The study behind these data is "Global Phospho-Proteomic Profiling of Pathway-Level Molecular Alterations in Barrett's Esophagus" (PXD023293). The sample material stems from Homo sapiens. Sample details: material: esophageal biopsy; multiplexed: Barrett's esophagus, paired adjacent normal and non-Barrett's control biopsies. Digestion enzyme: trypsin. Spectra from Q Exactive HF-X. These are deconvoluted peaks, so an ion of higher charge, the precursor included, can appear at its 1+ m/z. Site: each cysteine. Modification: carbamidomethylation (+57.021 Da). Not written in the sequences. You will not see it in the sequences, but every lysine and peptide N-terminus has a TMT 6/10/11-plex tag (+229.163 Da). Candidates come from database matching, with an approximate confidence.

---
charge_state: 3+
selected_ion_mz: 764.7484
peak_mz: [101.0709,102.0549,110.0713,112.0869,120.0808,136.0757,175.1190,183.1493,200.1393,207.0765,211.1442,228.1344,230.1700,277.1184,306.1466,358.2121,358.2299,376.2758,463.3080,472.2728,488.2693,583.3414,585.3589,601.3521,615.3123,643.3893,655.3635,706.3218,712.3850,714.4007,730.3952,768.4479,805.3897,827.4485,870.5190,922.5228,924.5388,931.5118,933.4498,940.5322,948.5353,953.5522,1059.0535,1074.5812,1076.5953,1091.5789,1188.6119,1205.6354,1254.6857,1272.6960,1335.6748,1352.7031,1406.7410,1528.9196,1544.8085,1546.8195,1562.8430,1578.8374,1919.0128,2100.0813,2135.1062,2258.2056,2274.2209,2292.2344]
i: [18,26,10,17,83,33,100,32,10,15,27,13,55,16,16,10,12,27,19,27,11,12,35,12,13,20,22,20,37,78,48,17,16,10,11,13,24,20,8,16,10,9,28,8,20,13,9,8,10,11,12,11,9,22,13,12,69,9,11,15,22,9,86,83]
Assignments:
175.1190,y1 +R
948.5353,y7
1076.5953,y8 +Q
1205.6354,y9 +E
1352.7031,y10 +F
1578.8374,y12 +P(+15.99)L
358.2299,b1 +Q
472.2728,b2 +N
585.3589,b3 +L
714.4007,b4 +E
827.4485,b5 +P(+15.99)
940.5322,b6 +L
655.3635,y5-NH3
768.4479,y6-NH3
931.5118,y7-NH3
1188.6119,y9-NH3
1335.6748,y10-NH3
922.5228,b6-H2O
2292.2344,parent
101.0709,immonium Q
102.0549,immonium E
112.0869,immonium R-NH3
120.0808,immonium F
136.0757,immonium Y
230.1700,intact tag
Shortlist:
1. QNLEP(+15.99)LFEQYINNLRR	60%
Neutral mass: 2291.223 Da